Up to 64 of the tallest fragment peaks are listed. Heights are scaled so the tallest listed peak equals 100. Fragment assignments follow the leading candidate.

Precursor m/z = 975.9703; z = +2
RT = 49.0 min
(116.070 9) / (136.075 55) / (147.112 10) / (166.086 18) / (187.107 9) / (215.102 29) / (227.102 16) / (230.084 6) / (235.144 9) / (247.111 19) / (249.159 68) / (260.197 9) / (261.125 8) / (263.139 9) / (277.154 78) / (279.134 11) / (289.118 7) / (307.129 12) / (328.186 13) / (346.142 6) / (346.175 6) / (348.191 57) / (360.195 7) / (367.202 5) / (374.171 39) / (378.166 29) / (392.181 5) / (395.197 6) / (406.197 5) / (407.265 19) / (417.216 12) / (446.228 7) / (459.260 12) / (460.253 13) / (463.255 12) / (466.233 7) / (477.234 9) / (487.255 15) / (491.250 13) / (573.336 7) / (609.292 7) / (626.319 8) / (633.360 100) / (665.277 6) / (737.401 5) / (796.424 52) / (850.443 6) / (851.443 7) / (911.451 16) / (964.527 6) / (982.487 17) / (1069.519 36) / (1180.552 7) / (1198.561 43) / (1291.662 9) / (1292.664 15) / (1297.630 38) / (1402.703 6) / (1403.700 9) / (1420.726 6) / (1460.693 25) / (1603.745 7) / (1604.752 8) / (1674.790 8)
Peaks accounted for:
imm Y	136.08
y_1	147.11
int(AE[Methyl]-CO)	187.11
int(AE[Methyl])	215.10
int(PE)	227.10
int(YV-CO)	235.14
a_2	249.16
y_2	260.20
int(YP)	261.13
int(YV)	263.14
b_2	277.15
int(E[Methyl]Y-CO)	279.13
int(E[Methyl]Y-H2O)	289.12
int(E[Methyl]Y)	307.13
int(LAE[Methyl])	328.19
b_3	348.19
int(PEF)	374.17
int(AE[Methyl]Y)	378.17
int(YVE)	392.18
int(E[Methyl]YV)	406.20
y_3	407.27
a_4	463.26
int(AE[Methyl]YV)	477.23
int(PEFI)	487.26
b_4	491.25
y_5	633.36
y_6	796.42
y_7	911.45
y_8	982.49
y_9	1069.52
y_10-H2O	1180.55
y_10	1198.56
y_11	1297.63
y_12	1460.69
y_13	1603.75
y_13 iso1	1604.75
y_14	1674.79
First choice: YLAE[Methyl]YVESADYPEFIK (90%)
Mods: methylation on E4
Formula: C93H131N17O29
Precursor error: -2.0 ppm
Bonds covered: 13 of 15
Neutral mass: 1949.926 Da

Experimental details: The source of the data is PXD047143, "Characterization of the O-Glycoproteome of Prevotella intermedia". Organism(s): Prevotella intermedia ATCC 25611 = DSM 20706. Sample conditions: strain: ATCC 25611. For digestion, trypsin was used. Source instrument: Orbitrap Fusion Lumos.